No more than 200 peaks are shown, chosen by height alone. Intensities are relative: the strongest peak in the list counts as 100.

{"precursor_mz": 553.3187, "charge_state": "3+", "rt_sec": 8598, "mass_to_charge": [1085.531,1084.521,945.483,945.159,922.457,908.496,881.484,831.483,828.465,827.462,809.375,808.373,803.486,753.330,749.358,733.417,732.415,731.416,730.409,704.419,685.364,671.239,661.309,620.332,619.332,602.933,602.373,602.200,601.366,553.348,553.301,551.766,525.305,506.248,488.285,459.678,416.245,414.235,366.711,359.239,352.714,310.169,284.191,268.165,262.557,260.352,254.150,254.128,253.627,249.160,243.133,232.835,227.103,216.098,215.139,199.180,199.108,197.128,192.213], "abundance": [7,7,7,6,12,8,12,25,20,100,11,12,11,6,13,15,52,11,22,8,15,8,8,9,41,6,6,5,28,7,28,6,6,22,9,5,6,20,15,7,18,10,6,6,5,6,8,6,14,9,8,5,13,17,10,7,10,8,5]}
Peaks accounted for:
- 359.239: y3 +AIR
- 488.285: y4 +E
- 601.366: y5 +I
- 730.409: y6 +E
- 827.462: y7 +P
- 414.235: y7 2+
- 506.248: b4
- 253.627: b4 2+
- 619.332: b5 +I
- 310.169: b5 2+
- 732.415: b6 +I
- 366.711: b6 2+
- 831.483: b7 +V
- 416.245: b7 2+
- 704.419: a6
- 803.486: a7
- 197.128: internal VP
- 199.108: internal PE-CO
- 215.139: internal EI-CO
- 227.103: internal PE
- 243.133: internal EI
- 254.128: b4 2+ isotope
- 602.373: y5 isotope
- 620.332: b5 isotope
- 731.416: y6 isotope
- 733.417: b6 isotope
- 828.465: y7 isotope
Putative peptide: HRPDIIVPEIEAIR (confidence 99%)
Modifications: none
Formula: C74H124N22O21
Monoisotopic mass: 1656.9311 Da
Precursor error: +1.9 ppm
Intensity explained: 64%
Bonds covered: 8 of 13
Protein: Formate-dependent phosphoribosylglycinamide formyltransferase (purT, Q8KDJ0)
Location: 64-77
Observed mass: 1656.934 Da
Residues the ladder does not order: H1-D4, A12-R14

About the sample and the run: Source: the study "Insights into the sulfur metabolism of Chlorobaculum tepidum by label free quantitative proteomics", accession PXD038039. Species: Chlorobaculum tepidum TLS. Conditions of this sample: material: whole cell lysate; time: 40 hours post incubation. Proteins were cut into peptides with trypsin. Fragmentation: HCD.